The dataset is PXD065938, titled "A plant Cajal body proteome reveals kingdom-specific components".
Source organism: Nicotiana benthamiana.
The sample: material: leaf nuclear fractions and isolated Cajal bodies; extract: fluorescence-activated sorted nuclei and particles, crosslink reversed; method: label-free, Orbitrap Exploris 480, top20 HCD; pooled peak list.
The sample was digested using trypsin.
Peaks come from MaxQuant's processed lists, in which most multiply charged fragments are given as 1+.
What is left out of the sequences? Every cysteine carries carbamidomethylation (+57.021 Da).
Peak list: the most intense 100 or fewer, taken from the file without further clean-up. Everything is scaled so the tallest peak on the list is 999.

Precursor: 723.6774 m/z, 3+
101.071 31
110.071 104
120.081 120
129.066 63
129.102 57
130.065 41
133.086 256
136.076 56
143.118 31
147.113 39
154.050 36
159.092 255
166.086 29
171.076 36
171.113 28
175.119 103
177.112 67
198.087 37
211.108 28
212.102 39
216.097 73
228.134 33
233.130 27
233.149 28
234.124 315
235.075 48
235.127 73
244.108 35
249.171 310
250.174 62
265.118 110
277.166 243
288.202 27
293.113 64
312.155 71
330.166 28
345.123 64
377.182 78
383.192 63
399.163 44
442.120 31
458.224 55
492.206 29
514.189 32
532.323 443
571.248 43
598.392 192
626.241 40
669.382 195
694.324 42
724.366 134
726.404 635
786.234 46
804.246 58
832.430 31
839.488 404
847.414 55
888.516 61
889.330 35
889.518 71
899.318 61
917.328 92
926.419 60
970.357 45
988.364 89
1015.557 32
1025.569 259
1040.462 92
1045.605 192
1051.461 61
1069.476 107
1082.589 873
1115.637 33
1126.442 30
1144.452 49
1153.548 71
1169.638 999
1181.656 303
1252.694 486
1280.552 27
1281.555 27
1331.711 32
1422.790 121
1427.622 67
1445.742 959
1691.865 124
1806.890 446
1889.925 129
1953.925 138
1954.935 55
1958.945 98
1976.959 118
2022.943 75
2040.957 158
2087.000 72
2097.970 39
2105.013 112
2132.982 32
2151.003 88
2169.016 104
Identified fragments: 175.119 (y1 +R) | 532.323 (y4 +PIF) | 669.382 (y5 +H) | 726.404 (y6 +G) | 839.488 (y7 +L) | 1025.569 (y8 +W) | 1082.589 (y9 +G) | 1181.656 (y10 +V) | 1252.694 (y11 +A) | 1422.790 (y13 +GI) | 1691.865 (y16 +N(-17.03)GD) | 1806.890 (y17 +D) | 1953.925 (y18 +M(+15.99)) | 2040.957 (y19 +S) | 2097.970 (y20 +G) | 129.066 (b2 +AG) | 216.097 (b3 +S) | 804.246 (b9) | 917.328 (b10 +I) | 988.364 (b11 +A) | 1144.452 (b13 +VG) | 1889.925 (y18-CH4SO) | 1976.959 (y19-CH4SO) | 2022.943 (y19-H2O) | 198.087 (b3-H2O) | 345.123 (b4-H2O) | 786.234 (b9-H2O) | 899.318 (b10-H2O) | 970.357 (b11-H2O) | 1126.442 (b13-H2O) | 101.071 (a2) | 889.330 (a10) | 2169.016 (p) | 143.118 (int. GI-CO) | 171.113 (int. GI) | 228.134 (int. AVG) | 235.075 (int. SM(+15.99)) | 244.108 (int. GW) | 110.071 (imm(H)) | 120.081 (imm(F)) | 159.092 (imm(W)) | 1954.935 (y18 M+1)
What it could be:
1. AGSM(+15.99)DN(-17.03)GDGIAVGWLGHPIFR, 0.70
2. other, 0.30
Observed mass: 2168.010 Da